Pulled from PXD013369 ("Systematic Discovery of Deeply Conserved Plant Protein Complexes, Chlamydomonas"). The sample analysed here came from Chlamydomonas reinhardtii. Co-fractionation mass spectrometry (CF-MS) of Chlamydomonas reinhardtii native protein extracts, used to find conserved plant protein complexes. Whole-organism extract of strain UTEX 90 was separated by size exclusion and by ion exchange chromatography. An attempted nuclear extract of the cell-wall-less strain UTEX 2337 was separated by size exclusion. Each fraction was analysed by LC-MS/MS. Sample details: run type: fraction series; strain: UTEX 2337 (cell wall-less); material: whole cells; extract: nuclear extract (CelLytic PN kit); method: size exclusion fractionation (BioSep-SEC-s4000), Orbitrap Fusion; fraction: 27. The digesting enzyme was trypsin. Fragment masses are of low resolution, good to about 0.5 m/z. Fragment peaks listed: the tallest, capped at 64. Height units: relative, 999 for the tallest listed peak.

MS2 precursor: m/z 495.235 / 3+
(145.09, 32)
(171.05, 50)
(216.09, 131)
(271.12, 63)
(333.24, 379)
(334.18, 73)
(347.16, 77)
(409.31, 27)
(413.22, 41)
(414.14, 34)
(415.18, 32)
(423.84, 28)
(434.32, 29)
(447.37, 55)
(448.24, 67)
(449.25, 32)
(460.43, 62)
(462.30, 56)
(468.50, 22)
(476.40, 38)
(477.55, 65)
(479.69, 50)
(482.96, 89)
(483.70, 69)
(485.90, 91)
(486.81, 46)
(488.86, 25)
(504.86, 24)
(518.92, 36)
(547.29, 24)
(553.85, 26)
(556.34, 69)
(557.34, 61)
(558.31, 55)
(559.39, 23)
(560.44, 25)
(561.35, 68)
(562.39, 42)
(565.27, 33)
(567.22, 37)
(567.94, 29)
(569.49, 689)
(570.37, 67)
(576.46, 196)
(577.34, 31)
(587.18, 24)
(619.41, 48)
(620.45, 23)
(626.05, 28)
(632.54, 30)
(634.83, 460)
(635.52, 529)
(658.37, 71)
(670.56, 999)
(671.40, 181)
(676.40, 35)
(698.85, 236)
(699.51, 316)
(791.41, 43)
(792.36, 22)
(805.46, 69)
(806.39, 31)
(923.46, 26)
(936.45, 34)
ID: SGAMFAKDDLDWK (prob. 0.99)
PTMs: none | Matched intensity: 55% | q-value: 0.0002 | Source protein: Crossover junction endonuclease MUS81-like HHH domain-containing protein (CHLRE_09g388726v5, A0A2K3DDZ0) | Taxon: Chlamydomonas reinhardtii | Observed mass: 1482.683 Da | Residues whose order the peaks leave open: F5-A6, W12-K13
Fragment assignments: b2 145.09; b3 216.09; y2 333.24; y3 448.24; b9 2+ 462.30; b6-H2O 547.29; y4 561.35; b6 565.27; y9 2+ 569.49; b11 2+ 576.46; y10 2+ 634.83; y5-H2O 658.37; y11 2+ 670.56; y5 676.40; y12 2+ 698.85; y6 791.41; y6 iso1 792.36; b9 923.46